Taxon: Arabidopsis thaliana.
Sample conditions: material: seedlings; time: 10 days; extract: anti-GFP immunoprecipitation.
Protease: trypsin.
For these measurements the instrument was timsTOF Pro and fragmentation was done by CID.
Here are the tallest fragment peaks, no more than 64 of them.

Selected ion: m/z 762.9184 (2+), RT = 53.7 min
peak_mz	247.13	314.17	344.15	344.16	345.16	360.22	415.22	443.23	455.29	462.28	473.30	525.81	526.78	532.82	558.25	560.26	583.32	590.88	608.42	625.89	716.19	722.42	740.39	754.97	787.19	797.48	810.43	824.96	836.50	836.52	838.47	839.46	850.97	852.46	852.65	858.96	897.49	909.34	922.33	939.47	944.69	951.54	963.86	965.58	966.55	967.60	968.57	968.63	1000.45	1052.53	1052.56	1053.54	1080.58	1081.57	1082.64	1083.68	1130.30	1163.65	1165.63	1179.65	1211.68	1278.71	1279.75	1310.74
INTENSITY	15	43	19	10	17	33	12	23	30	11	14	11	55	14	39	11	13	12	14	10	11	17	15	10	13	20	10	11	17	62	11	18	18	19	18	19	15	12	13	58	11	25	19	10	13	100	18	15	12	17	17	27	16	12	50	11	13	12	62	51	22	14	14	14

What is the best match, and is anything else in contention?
{"DVVEDPQRLLLDI": "99%"}

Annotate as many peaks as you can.
y2 at 247.13, y3 at 360.22, y4 at 473.30, y8 at 967.60, y9 at 1082.64, y10 at 1211.68, y11 at 1310.74, b3 at 314.17, b5 at 558.25, b8 at 939.47, b9 at 1052.53, b9++ at 526.78, b10 at 1165.63, b10++ at 583.32, b11 at 1278.71, y4-H2O at 455.29, y9-H2O++ at 532.82, int VED at 344.15